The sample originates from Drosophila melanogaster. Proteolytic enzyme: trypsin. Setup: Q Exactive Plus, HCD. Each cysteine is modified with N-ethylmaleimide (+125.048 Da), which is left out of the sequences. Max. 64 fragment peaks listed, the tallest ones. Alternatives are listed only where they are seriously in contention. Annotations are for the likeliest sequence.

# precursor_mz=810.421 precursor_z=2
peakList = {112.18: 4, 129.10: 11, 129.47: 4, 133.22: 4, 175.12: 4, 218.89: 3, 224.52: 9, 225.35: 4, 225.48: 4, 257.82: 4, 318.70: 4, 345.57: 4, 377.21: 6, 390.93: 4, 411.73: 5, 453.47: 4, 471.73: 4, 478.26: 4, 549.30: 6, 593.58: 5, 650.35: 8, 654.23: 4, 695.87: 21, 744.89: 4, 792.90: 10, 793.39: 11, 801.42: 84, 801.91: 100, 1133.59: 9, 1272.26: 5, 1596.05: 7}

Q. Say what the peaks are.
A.
175.12	y1
377.21	y3
478.26	y4
549.30	y5
650.35	y6
1133.59	y10
695.87	y12 2+
801.42	parent-H2O 2+
801.91	parent-NH3 2+

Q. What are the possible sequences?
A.
- QTKEQNQLTATTTR, probability 99%

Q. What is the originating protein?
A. Pre-mRNA-processing-splicing factor 8 (Prp8, A1Z8U0), residues 2092 to 2105.